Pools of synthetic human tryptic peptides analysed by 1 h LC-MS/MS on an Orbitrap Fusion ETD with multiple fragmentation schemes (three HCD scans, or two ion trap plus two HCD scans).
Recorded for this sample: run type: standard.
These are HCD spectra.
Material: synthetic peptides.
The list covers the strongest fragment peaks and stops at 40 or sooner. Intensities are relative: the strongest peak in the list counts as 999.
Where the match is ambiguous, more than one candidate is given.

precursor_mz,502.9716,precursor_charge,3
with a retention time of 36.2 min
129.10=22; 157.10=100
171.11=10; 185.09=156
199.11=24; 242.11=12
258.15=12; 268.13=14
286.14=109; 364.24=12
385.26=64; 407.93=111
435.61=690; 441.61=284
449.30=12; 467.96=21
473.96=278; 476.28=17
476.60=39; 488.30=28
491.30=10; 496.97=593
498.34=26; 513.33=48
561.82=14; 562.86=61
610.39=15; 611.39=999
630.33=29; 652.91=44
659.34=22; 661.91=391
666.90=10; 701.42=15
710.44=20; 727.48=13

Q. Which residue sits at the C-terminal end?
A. R, arginine.

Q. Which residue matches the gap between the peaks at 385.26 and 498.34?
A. Peak-to-peak difference 113.08; matches leucine or isoleucine (L/I), residue mass 113.08.

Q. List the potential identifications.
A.
- SPTPVQGLTKIPIR - near certain, 99%

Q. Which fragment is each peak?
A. 157.10 = a2 | 171.11 = internal GL | 185.09 = b2 | 199.11 = internal PT | 258.15 = a3 | 268.13 = b3-H2O | 286.14 = b3 | 364.24 = y6^2+ | 385.26 = y3 | 407.93 = y11^3+ | 441.61 = y12^3+ | 449.30 = y8^2+ | 473.96 = y13^3+ | 496.97 = precursor-H2O^3+ | 498.34 = y4 | 513.33 = y9^2+ | 562.86 = y10^2+ | 611.39 = y11^2+ | 652.91 = y12-H2O^2+ | 661.91 = y12^2+ | 666.90 = b13^2+ | 710.44 = y13^2+ | 727.48 = y6